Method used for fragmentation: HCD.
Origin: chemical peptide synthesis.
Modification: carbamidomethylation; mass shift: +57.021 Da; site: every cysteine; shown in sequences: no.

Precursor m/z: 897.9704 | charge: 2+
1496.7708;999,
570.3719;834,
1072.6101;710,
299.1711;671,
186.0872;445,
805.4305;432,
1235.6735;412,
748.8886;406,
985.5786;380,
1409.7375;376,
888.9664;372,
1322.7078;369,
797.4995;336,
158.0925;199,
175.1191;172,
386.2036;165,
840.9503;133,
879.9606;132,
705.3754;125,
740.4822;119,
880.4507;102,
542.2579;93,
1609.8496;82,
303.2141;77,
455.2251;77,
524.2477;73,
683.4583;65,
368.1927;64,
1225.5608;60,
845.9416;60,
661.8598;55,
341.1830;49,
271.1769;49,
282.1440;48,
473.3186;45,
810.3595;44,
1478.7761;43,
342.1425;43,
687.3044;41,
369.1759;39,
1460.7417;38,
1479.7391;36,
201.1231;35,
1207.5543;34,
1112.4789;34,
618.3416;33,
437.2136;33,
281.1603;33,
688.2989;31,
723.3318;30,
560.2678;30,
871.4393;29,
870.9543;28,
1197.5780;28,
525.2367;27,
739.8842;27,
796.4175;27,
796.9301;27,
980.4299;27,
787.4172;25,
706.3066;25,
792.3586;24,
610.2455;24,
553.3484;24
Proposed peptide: NAISSSYSSTGGLPGLKR
Confidence: 0.99
Not ruled out: n/a
Theoretical neutral mass: 1793.9272 Da
Mass error: -0.5 ppm
Explained intensity: 91%
Bonds covered: 15 of 17
Observed mass: 1793.926 Da
Residues whose order the peaks leave open: S9-T10, G15-L16
What each peak is: 158.0925 = a(2) | 175.1191 = y(1) | 186.0872 = b(2) | 201.1231 = internal IS | 271.1769 = a(3) | 281.1603 = b(3)-H2O | 282.1440 = b(3)-NH3 | 299.1711 = b(3) | 303.2141 = y(2) | 368.1927 = b(4)-H2O | 369.1759 = b(4)-NH3 | 386.2036 = b(4) | 455.2251 = b(5)-H2O | 473.3186 = y(4) | 542.2579 = b(6)-H2O | 553.3484 = y(5)-NH3 | 560.2678 = b(6) | 570.3719 = y(5) | 618.3416 = y(12)(2+) | 661.8598 = y(13)(2+) | 683.4583 = y(6) | 705.3754 = y(14)(2+) | 706.3066 = b(7)-NH3 | 723.3318 = b(7) | 739.8842 = y(15)-H2O(2+) | 740.4822 = y(7) | 748.8886 = y(15)(2+) | 792.3586 = b(8)-H2O | 797.4995 = y(8) | 805.4305 = y(16)(2+) | 810.3595 = b(8) | 840.9503 = y(17)(2+) | 888.9664 = parent-H2O(2+) | 980.4299 = b(10)-H2O | 985.5786 = y(10) | 1072.6101 = y(11) | 1112.4789 = b(12) | 1197.5780 = a(13) | 1207.5543 = b(13)-H2O | 1225.5608 = b(13) | 1235.6735 = y(12) | 1322.7078 = y(13) | 1409.7375 = y(14) | 1479.7391 = y(15)-NH3 | 1496.7708 = y(15) | 1609.8496 = y(16)